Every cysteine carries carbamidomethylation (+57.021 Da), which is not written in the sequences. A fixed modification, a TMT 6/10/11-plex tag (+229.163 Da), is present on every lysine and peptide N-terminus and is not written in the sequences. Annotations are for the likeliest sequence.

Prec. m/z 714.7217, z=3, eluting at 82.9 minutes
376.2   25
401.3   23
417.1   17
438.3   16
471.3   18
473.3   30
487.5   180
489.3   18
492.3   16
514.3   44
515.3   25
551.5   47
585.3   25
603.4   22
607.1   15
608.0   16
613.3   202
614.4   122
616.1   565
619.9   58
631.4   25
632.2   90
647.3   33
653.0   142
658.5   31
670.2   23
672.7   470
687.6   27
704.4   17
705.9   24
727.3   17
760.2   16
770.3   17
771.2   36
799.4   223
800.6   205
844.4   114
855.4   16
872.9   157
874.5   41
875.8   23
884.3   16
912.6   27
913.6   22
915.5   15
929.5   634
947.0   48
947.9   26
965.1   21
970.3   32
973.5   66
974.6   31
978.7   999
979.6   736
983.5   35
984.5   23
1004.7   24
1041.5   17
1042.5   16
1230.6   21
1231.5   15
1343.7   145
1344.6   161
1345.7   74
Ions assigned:
b(6)^2+ 487.5
b(3)-18 613.3
b(8)^2+ 616.1
b(3) 631.4
b(9)^2+ 672.7
y(8) 799.4
b(12)^2+ 844.4
b(13)^2+ 872.9
b(5) 874.5
y(9) 912.6
b(6) 973.5
b(6) iso1 974.6
b(15)^2+ 978.7
b(8) 1230.6
b(8) iso1 1231.5
b(9) 1343.7
Call: LQCENVQEIPVFGIVPA (prob. 90%)
Mods: only the fixed ones
Theoretical neutral mass: 2141.1394 Da
Mass error: +1.8 ppm
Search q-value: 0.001
Observed mass: 2141.143 Da

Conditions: The sample material stems from Homo sapiens. Sample details: material: cells (streptavidin-enriched proximity-labeled proteins); genotype: doxycycline-inducible AT1R-APEX overexpression; extract: biotin-streptavidin enrichment; method: TMT multiplexed labeling, Orbitrap. Digestion: trypsin. Precursor fragmentation: CID. Low-resolution MS/MS; allow 0.5 m/z on fragment masses.